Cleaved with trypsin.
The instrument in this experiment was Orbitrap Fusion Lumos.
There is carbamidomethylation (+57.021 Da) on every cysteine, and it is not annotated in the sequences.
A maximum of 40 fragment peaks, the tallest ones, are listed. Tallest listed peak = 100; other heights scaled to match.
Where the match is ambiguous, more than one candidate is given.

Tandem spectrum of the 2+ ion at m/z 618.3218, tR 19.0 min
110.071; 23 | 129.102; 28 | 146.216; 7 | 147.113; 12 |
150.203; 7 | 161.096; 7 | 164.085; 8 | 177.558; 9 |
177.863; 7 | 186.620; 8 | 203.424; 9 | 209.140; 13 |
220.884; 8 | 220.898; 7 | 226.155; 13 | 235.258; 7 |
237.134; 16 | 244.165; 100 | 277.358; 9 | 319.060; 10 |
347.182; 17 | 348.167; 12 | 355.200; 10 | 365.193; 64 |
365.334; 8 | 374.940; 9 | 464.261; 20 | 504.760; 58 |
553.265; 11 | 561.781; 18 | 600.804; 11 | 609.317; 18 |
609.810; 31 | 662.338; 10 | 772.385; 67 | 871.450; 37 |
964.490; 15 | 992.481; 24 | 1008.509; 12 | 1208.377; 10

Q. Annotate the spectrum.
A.
110.071,immonium H
129.102,y1-H2O
147.113,y1
209.140,internal HV-CO
226.155,y2-H2O
237.134,internal HV
244.165,y2
347.182,b3-H2O
348.167,b3-NH3
355.200,y3-H2O
365.193,b3
464.261,b4
504.760,y10 2+
553.265,y11-NH3 2+
561.781,y11 2+
609.317,precursor-H2O 2+
609.810,precursor-NH3 2+
772.385,y8
871.450,y9
964.490,a10
992.481,b10
1008.509,y10

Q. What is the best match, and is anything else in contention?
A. LNHVEGAAAEPK
Certainty: 99%
Next best: nothing close

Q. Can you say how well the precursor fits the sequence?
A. Calculation gives m/z 618.3226, hence an error of -1.3 ppm.